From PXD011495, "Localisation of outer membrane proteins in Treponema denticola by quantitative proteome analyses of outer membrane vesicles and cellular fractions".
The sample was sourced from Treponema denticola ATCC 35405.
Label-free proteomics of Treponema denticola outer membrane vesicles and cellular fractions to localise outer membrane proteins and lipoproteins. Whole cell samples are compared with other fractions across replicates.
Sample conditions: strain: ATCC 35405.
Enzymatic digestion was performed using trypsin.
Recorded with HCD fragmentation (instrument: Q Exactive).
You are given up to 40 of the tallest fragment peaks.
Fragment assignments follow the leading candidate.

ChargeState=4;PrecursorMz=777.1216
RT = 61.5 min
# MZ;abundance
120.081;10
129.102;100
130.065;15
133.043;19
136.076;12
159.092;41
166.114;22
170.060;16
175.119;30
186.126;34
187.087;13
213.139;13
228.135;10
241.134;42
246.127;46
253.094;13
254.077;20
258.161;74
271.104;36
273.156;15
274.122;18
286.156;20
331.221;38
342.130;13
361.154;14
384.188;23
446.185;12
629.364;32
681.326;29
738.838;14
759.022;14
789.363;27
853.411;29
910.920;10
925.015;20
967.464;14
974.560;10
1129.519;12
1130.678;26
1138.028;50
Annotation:
133.043: imm. C(cam)
159.092: imm. W
166.114: y2++
175.119: y1
186.126: int(GK)
228.135: int(IN)
246.127: int(C[Carbamidomethyl]L-CO)
258.161: a2
273.156: int(SGK)
274.122: int(C[Carbamidomethyl]L)
286.156: b2
331.221: y2
342.130: int(PED)
361.154: int(C[Carbamidomethyl]LS)
446.185: b3
681.326: y12++
738.838: y13++
759.022: y20+++
789.363: y14++
853.411: y15++
910.920: y16++
967.464: y17++
1129.519: y20-NH3++
1138.028: y20++
Peptide matches: {"WVC[Carbamidomethyl]LSGKPEDLDKTDAAAMSC[Carbamidomethyl]INPDRR": "90%"}
Modifications: carbamidomethylation on C3 and carbamidomethylation on C21; Formula: C129H209N39O44S3; Calculated monoisotopic mass: 3104.4478 Da; Bond coverage: 11 of 26; From protein: Urocanate hydratase (hutU, Q73JG9); Location: 455-481; Species: Treponema denticola; Precursor neutral mass: 3104.457 Da; Stretches of unproven order: W1-V2, L4-K7, P8-D10, A16-D25